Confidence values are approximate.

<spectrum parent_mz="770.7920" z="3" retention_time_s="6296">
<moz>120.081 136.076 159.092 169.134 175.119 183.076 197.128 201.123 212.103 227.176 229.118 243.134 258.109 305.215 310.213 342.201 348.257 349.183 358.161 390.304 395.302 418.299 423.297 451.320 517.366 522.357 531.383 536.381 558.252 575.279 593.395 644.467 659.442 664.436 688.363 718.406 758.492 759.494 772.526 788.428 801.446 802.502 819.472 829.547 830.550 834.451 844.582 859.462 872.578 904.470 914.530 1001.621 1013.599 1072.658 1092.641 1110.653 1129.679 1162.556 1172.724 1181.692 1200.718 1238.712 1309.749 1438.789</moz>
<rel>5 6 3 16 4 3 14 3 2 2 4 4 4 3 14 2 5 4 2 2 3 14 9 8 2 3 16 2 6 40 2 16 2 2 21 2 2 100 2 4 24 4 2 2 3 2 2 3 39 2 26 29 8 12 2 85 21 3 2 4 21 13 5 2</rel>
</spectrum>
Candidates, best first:
1. (+304.21)-ILLDIEAGAPVLLIPESSR | very strong, 99%
Mods: a TMTpro tag on the N-terminus | Formula: C99[13C]7H181N23[15N]2O31 | Calculated monoisotopic mass: 2309.3531 Da | Bond coverage: 16 of 18 | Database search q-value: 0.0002
Annotation: 175.12 [y1+ +R], 349.18 [y3+ +SS], 575.28 [y5+ +PE], 688.36 [y6+ +I], 801.45 [y7+ +L], 914.53 [y8+ +L], 1013.60 [y9+ +V], 1110.65 [y10+ +P], 1181.69 [y11+ +A], 1238.71 [y12+ +G], 1309.75 [y13+ +A], 1438.79 [y14+ +E], 418.30 [b1+ +(+304.21)-I], 531.38 [b2+ +L], 644.47 [b3+ +L], 759.49 [b4+ +D], 872.58 [b5+ +I], 1001.62 [b6+ +E], 1072.66 [b7+ +A], 1129.68 [b8+ +G], 1200.72 [b9+ +A], 558.25 [y5-NH3+], 1092.64 [y10-H2O+], 390.30 [a1+], 844.58 [a5+], 1172.72 [a9+], 169.13 [internal PV-CO], 197.13 [internal PV], 201.12 [internal LD-CO], 227.18 [internal LL], 229.12 [internal LD], 243.13 [internal IE], 258.11 [internal EAG], 310.21 [internal PVL], 342.20 [internal LLD], 358.16 [internal DIE], 423.30 [internal PVLL], 536.38 [internal PVLLI], 305.22 [whole tag]

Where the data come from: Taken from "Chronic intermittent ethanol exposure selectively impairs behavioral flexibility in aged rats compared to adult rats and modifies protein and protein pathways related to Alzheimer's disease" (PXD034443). This one is from Rattus norvegicus. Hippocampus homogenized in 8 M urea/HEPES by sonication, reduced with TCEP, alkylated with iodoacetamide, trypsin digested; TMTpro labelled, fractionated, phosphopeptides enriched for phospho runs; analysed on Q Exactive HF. Sample conditions: material: hippocampus; time: aged (70 weeks old at start); tmt mix: ethanol gavage and water gavage rats; fraction: 9. The peptides come from proteins digested with trypsin. Run on Q Exactive HF.